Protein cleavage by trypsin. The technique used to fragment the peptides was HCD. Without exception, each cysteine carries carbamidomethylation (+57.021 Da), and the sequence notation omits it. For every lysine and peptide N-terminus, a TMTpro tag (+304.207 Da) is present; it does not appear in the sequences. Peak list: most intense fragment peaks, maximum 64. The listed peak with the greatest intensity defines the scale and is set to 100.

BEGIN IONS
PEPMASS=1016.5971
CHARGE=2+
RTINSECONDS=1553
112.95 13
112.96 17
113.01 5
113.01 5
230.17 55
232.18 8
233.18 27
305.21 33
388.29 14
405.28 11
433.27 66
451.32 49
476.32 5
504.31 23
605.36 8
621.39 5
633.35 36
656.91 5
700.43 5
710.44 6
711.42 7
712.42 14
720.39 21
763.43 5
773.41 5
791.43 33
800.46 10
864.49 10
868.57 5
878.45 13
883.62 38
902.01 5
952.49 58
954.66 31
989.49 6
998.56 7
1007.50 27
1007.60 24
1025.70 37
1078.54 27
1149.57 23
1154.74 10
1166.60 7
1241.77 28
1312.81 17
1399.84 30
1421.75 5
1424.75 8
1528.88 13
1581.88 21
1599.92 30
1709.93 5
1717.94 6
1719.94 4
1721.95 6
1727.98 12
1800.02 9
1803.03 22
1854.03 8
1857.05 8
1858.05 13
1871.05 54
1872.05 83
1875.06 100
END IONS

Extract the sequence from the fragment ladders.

Neutral mass 2031.180 Da (precursor m/z 1016.5971, 2+).

y ions in order from the C-terminus, measured from water plus a proton (19.018):
y1 451.32: +432.30 = K(+304.21)
y2 883.62: +432.30 = K(+304.21)
y3 954.66: +71.04 = A
y4 1025.70: +71.04 = A
y5 1154.74: +129.04 = E
y6 1241.77: +87.03 = S
y7 1312.81: +71.04 = A
y8 1399.84: +87.03 = S
y9 1528.88: +129.04 = E
y10 1599.92: +71.04 = A
Last y ion to whole peptide (MH+): 432.27 = Q with the terminal +304.21

b series, read from the N-terminus, starting from a proton (1.007):
b1 433.27: +432.26 = Q with the terminal +304.21
b2 504.31: +71.04 = A
b3 633.35: +129.04 = E
b4 720.39: +87.04 = S
b5 791.43: +71.04 = A
b6 878.45: +87.02 = S
b7 1007.50: +129.05 = E
b8 1078.54: +71.04 = A
b9 1149.57: +71.03 = A
b10 1581.88: +432.31 = K(+304.21)
Subtracting water and the last b ion from MH+: 432.30 = K(+304.21)

The sequence assigned to this spectrum is QAESASEAAKK, and its computed mass is 2031.178 Da.

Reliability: confident
Matched peaks:
451.32 → y1+
883.62 → y2+
954.66 → y3+
1025.70 → y4+
1154.74 → y5+
1241.77 → y6+
621.39 → y6++
1312.81 → y7+
656.91 → y7++
1399.84 → y8+
700.43 → y8++
1528.88 → y9+
1599.92 → y10+
800.46 → y10++
433.27 → b1+
504.31 → b2+
633.35 → b3+
720.39 → b4+
791.43 → b5+
878.45 → b6+
1007.50 → b7+
1078.54 → b8+
1149.57 → b9+
1581.88 → b10+
773.41 → b5-H2O+
989.49 → b7-H2O+
405.28 → a1+
476.32 → a2+
605.36 → a3+
763.43 → a5+
1007.60 → precursor-H2O++
305.21 → intact tag